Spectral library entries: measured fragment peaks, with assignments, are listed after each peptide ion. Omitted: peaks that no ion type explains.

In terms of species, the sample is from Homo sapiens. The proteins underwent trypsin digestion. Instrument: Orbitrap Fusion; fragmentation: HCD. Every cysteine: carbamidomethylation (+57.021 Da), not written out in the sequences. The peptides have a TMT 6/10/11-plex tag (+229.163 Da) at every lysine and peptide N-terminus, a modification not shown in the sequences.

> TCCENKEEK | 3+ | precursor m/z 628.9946
'1105.672','4' y5
'894.365','8' b5
'780.323','10' b4
'778.384','11' y8^2+i
'777.878','8' y8^2
'755.354','6' b8^2
'697.869','8' y7^2
'690.836','8' b7^2
'651.285','3' b3
'634.361','11' y3
'623.312','10' precursor-NH3^3
'622.991','5' precursor-H2O^3
'617.854','3' y6^2
'553.330','8' y5^2
'505.315','12' y2
'496.310','4' y4^2
'491.245','5' b2
'376.275','21' y1
'331.214','13' b1
'303.223','10' a1
'230.169','100' intact tag
Match confidence: 99%

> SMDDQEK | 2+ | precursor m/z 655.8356
'994.460','9' y6
'935.389','22' b6
'907.400','8' a6
'863.423','7' y5
'806.350','13' b5
'748.401','25' y4
'678.293','71' b4
'646.827','13' precursor-H2O^2
'633.376','39' y3
'616.348','12' y3-NH3
'563.268','38' b3
'505.315','12' y2
'448.243','11' b2
'420.246','7' a2
'376.274','33' y1
'317.200','19' b1
'289.206','9' a1
'230.169','100' intact tag
Match confidence: 99%

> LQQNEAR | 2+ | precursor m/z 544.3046
'842.455','43' b5
'825.424','6' b5-NH3
'814.458','20' a5
'745.356','22' y6
'728.331','9' y6-NH3
'727.340','5' y6-H2O
'713.415','35' b4
'696.386','4' b4-NH3
'617.296','6' y5
'599.371','32' b3
'571.371','11' a3
'535.793','6' precursor-NH3^2
'489.242','4' y4
'472.211','9' y4-NH3
'471.311','42' b2
'443.315','5' a2
'375.196','4' y3
'372.149','4' internal-QNE
'358.174','3' y3-NH3
'354.140','4' internal-QNE-H2O
'343.252','35' b1
'315.258','19' a1
'315.130','4' internal-NEA
'257.124','5' internal-QQ
'246.155','94' y2
'244.092','8' internal-NE
'230.169','100' intact tag
'229.128','16' y2-NH3
'226.080','6' internal-NE-H2O
'175.118','77' y1
'158.092','23' y1-NH3
Match confidence: 99%